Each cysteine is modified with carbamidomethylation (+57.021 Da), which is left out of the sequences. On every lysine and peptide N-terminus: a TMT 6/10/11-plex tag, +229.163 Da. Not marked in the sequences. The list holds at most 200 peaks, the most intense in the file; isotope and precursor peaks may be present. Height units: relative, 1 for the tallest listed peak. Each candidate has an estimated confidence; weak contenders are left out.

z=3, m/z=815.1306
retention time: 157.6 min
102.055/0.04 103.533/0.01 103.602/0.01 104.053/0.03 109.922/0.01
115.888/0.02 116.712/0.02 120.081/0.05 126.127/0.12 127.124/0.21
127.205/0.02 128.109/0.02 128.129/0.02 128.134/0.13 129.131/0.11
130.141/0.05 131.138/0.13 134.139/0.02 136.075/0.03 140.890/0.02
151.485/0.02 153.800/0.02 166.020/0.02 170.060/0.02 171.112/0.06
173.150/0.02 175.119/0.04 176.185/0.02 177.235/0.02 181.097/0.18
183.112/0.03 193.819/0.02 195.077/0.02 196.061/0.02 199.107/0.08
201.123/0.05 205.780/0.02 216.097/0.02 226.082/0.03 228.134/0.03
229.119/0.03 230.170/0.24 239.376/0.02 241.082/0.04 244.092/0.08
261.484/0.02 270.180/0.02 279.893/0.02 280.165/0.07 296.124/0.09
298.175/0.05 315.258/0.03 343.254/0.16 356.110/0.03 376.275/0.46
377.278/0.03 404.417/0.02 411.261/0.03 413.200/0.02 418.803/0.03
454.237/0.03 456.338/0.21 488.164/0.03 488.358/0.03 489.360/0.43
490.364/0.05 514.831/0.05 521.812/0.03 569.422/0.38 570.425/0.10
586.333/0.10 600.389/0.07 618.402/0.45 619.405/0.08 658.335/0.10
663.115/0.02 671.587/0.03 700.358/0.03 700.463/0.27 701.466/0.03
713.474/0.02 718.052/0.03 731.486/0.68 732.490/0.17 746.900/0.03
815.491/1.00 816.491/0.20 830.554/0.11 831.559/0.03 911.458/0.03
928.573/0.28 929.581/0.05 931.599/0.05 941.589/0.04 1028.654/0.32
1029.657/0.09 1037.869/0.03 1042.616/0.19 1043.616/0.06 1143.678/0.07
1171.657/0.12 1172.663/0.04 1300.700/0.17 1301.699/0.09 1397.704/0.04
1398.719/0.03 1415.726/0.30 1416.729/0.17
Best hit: ILLMDLNEEDPTVLELK
Assignment confidence: 99%
PTMs: only the fixed ones | Elemental formula: C104[13C]8H189N21[15N]2O34S | Precursor error: +0.1 ppm | Matched intensity: 75% | Bonds covered: 15 of 16 | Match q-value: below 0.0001 | From protein: Paraoxonase (PON1, A0ABI7WBS0) | Species: Felis catus | Precursor neutral mass: 2442.370 Da | Order not shown by the fragments: D5-L6
Peak annotations: imm(E) (102.055) | imm(M) (104.053) | reporter ion (126.127) | reporter ion (127.124) | reporter ion (128.129) | reporter ion (128.134) | reporter ion (129.131) | reporter ion (130.141) | reporter ion (131.138) | PT-CO internal (171.112) | PT-H2O internal (181.097) | TV-H2O internal (183.112) | PT internal (199.107) | TV internal (201.123) | NE-CO internal (216.097) | NE-H2O internal (226.082) | LN internal (228.134) | DL internal (229.119) | cleaved tag (230.170) | NE internal (244.092) | PTV-H2O internal (280.165) | PTV internal (298.175) | a(1) (315.258) | b(1) (343.254) | y(1) (376.275) | y(1) isotope (377.278) | PTVL internal (411.261) | DPTV internal (413.200) | b(2) (456.338) | NEED internal (488.164) | y(2) (489.360) | y(2) isotope (490.364) | y(7)++ (514.831) | b(3) (569.422) | b(3) isotope (570.425) | y(3)-H2O (600.389) | y(3) (618.402) | y(3) isotope (619.405) | b(4) (700.463) | b(4) isotope (701.466) | y(4)-H2O (713.474) | y(4) (731.486) | y(4) isotope (732.490) | y(5) (830.554) | y(5) isotope (831.559) | b(6) (928.573) | b(6) isotope (929.581) | y(6) (931.599) | y(7) (1028.654) | y(7) isotope (1029.657) | b(7) (1042.616) | b(7) isotope (1043.616) | y(8) (1143.678) | b(8) (1171.657) | b(8) isotope (1172.663) | b(9) (1300.700) | b(9) isotope (1301.699) | b(10) (1415.726) | b(10) isotope (1416.729)

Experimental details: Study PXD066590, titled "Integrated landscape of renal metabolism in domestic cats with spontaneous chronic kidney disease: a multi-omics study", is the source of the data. Sample origin: Felis catus. Experimental condition: material: kidney medulla. Proteolysis was carried out with trypsin. The spectra were recorded on Orbitrap Fusion Lumos.